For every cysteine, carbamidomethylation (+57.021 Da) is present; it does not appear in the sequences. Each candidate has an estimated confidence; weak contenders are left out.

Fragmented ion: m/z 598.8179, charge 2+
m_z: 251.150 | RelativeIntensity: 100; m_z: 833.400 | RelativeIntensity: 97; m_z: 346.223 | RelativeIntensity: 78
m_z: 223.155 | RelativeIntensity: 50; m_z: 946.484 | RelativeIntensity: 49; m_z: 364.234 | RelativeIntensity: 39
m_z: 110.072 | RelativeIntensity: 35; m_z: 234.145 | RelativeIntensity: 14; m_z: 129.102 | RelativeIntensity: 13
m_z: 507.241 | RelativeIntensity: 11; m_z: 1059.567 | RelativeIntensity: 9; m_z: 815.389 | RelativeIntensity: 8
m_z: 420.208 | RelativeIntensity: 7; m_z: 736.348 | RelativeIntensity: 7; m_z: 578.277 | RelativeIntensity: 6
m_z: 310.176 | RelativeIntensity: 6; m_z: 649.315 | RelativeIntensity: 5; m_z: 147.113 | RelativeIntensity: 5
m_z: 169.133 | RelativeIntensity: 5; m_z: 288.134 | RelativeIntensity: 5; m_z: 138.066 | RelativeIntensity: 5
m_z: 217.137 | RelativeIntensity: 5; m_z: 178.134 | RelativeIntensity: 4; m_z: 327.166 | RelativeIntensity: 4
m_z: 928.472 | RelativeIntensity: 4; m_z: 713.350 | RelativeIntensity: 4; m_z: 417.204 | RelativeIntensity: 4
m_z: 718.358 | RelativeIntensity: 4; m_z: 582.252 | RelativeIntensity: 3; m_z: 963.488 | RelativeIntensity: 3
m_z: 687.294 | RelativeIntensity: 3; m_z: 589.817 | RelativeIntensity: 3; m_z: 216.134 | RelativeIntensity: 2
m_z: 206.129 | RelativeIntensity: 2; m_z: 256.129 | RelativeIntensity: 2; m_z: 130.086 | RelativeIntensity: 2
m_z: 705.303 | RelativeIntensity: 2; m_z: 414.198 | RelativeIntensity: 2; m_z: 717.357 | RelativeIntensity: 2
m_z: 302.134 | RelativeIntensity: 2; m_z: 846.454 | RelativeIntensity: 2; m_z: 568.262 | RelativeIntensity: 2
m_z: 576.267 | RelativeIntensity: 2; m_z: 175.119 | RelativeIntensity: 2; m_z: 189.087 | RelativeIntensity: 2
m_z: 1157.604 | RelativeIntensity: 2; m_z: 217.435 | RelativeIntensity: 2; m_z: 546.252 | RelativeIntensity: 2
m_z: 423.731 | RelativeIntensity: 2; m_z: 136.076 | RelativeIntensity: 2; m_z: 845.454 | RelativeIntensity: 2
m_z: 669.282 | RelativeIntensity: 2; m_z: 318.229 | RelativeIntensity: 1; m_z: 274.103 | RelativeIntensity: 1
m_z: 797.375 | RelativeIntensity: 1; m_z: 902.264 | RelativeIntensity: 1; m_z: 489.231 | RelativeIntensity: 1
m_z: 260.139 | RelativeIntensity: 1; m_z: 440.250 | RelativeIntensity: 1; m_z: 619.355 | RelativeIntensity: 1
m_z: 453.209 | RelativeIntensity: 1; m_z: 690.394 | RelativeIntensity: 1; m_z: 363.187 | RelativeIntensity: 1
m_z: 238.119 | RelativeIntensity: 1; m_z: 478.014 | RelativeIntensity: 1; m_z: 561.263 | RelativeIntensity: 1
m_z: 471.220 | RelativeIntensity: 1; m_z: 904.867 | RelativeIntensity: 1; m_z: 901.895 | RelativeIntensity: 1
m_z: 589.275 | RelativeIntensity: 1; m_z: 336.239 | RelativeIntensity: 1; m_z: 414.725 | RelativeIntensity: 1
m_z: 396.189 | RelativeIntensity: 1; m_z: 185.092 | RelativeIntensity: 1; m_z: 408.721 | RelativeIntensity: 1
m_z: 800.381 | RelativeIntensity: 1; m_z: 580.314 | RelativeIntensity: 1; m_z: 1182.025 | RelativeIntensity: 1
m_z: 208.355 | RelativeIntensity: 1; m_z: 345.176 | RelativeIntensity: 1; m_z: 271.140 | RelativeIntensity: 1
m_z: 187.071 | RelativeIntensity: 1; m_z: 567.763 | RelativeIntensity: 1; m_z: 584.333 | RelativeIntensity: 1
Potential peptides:
1. HLIPSAASGESK, 0.99
Modified residues: none; Calculated mass: 1195.6197 Da; Mass error: +1.3 ppm; Matched intensity: 86%; Backbone bonds with an ion: 11 of 11; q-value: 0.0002; Neutral mass: 1195.621 Da; Stretches of unproven order: none
Fragment assignments:
- 110.072: Imm-H
- 129.102: y1-H2O
- 130.086: y1-NH3
- 147.113: y1
- 185.092: int. PS
- 187.071: int. GE
- 216.134: y2-H2O
- 223.155: a2
- 234.145: y2
- 238.119: int. PSA-H2O
- 251.150: b2
- 256.129: int. PSA
- 274.103: int. SGE
- 327.166: int. PSAA
- 336.239: a3
- 345.176: y3-H2O
- 346.223: b3-H2O
- 363.187: y3
- 364.234: b3
- 408.721: b9-H2O(2+)
- 414.198: int. PSAAS
- 417.204: y9(2+)
- 420.208: y4
- 471.220: int. PSAASG
- 489.231: y5-H2O
- 507.241: y5
- 578.277: y6
- 589.817: p-H2O(2+)
- 619.355: b6
- 649.315: y7
- 690.394: b7
- 736.348: y8
- 815.389: y9-H2O
- 833.400: y9
- 928.472: y10-H2O
- 946.484: y10
- 963.488: b10
- 1059.567: y11

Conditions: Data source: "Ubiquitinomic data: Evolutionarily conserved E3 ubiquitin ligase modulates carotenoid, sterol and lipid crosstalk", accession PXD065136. Material from Phaffia rhodozyma was analysed. Proteins were extracted from 12 h cultures in urea buffer, alkylated with iodoacetamide, digested with trypsin and desalted on C18. K-ε-GG peptides were enriched by antibody. Analysis used nanoLC C18 on a Q Exactive HF-X in positive mode, DDA top20 with HCD. Sample details: strain: CBS 6938; material: cells; time: 12 h culture; extract: K-ε-GG ubiquitin remnant peptide enrichment. Digested with trypsin. The measurements used Q Exactive HF-X as the mass spectrometer and HCD for fragmentation.